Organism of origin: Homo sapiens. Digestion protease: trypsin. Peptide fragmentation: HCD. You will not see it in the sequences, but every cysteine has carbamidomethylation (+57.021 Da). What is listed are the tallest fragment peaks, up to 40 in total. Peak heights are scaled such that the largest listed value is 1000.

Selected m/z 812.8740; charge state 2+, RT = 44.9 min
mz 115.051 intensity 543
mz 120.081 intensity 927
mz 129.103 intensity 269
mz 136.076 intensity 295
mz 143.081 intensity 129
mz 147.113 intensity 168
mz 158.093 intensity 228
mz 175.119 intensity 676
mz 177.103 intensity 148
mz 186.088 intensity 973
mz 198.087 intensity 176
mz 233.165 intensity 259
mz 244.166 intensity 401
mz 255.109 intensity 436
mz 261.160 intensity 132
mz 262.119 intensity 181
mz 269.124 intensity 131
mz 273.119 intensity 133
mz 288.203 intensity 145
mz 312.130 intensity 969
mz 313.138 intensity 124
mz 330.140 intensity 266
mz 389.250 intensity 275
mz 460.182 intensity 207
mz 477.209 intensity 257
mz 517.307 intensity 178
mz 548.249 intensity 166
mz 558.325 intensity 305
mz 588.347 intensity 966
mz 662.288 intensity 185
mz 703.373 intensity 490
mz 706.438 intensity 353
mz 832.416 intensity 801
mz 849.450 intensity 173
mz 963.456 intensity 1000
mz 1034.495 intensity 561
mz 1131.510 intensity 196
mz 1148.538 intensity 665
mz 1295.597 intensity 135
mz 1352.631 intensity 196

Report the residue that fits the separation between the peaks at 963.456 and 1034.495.
They sit 71.039 apart, and that matches alanine (A) (residue mass 71.037).

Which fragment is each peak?
175.119 y(1) +R, 288.203 y(2) +L, 389.250 y(3) +T, 517.307 y(4) +Q, 588.347 y(5) +A, 703.373 y(6) +D, 832.416 y(7) +E, 963.456 y(8) +M, 1034.495 y(9) +A, 1148.538 y(10) +N, 1295.597 y(11) +F, 1352.631 y(12) +G, 115.051 b(1) +[Carbamyl]-A, 186.088 b(2) +A, 273.119 b(3) +S, 330.140 b(4) +G, 477.209 b(5) +F, 662.288 b(7) +NA, 1131.510 y(10)-NH3, 255.109 b(3)-H2O, 312.130 b(4)-H2O, 158.093 a(2), 262.119 int(FN), 120.081 imm. F

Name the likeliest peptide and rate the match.
[Carbamyl]-AASGFNAMEDAQTLR
Estimated confidence: almost certain

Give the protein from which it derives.
Annexin A4 (ANXA4, P09525), residues 10 to 24.

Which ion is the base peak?
The peak at m/z 963.456 is y(8): the last 8 residues (MEDAQTLR), charge 1+.

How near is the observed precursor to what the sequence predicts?
Error +1.4 ppm vs. calculated m/z 812.8728.

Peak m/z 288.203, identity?
m/z 288.203: y(2), the last 2 residues (LR), charge 1+.